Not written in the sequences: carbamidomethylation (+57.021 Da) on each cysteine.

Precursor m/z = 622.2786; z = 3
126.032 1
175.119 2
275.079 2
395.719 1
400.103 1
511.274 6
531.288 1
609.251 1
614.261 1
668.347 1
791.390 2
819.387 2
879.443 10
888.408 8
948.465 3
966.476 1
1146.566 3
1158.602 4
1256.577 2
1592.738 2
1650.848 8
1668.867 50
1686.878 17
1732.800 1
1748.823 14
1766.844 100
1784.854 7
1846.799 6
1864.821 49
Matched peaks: {"175.12": "y1", "531.29": "y4", "668.35": "y5", "879.44": "y7", "1256.58": "y10", "609.25": "b4", "819.39": "b6", "948.47": "y8-H3PO4", "1158.60": "y10-H3PO4", "511.27": "b4-H3PO4", "888.41": "b7-H3PO4", "1592.74": "b13-H3PO4", "791.39": "a6", "1864.82": "p"}
Sequence: RRES(ph)PIS(ph)PNHLQDR
Chance of being right: 90%
Close rivals: nothing close
Mods: phosphorylation on S4 and phosphorylation on S7; Elemental formula: C70H119N27O29P2; Theoretical neutral mass: 1863.8142 Da; Backbone bonds with an ion: 6 of 13; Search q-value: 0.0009; Protein: CWF21 domain-containing protein (A0A913WSW5); Position in protein: 789-802; Taxon: Exaiptasia diaphana; Precursor neutral mass: 1863.814 Da; Residues the ladder does not order: R1-S4, P5-I6, P8-N9, L11-D13

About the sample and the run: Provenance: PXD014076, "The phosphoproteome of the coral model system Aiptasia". The sample derives from Exaiptasia diaphana. Phosphoproteomics of the sea anemone Aiptasia comparing aposymbiotic (symbiont-free) and symbiotic anemones. The protease used was trypsin. Multiply charged fragments may be listed at their singly charged m/z, since the data were charge-deconvoluted.